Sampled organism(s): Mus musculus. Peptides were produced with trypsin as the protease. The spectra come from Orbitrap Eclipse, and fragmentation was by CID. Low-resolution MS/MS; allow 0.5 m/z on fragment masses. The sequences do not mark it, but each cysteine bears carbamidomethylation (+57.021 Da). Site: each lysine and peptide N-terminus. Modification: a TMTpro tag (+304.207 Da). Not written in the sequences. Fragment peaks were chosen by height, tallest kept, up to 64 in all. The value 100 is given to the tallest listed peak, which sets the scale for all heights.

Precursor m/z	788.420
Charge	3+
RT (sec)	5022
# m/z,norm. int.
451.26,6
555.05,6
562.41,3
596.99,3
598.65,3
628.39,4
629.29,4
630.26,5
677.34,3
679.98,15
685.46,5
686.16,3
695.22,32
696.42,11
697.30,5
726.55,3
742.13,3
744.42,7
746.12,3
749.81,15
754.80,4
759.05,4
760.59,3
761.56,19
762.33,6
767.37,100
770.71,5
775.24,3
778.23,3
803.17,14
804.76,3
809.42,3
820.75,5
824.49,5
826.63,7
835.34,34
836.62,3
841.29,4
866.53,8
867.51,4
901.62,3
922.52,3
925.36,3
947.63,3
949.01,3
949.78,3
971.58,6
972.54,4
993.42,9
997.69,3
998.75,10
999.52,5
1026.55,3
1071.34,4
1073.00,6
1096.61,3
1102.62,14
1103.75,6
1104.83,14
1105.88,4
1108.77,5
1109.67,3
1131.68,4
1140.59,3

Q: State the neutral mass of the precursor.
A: That works out to 2362.238 Da: (m/z − 1.00728) × 3.

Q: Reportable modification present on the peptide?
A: Yes. To be listed: oxidation on M8.

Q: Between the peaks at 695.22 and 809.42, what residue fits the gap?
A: Gap of 114.20 observed, consistent with residue mass 114.04 for asparagine (N).

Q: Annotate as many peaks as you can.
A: 451.26 y1 +K | 695.22 y3 +PF | 809.42 y4 +N | 866.53 y5 +G | 824.49 b5 | 971.58 b6 +F | 749.81 b10^2 | 835.34 b12^2 +GN | 867.51 y5 M+1 | 972.54 b6 M+1

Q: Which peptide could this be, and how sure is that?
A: VYGTVFHM(ox)NQGNPFK
P(correct): 98%
Other possibilities: nothing close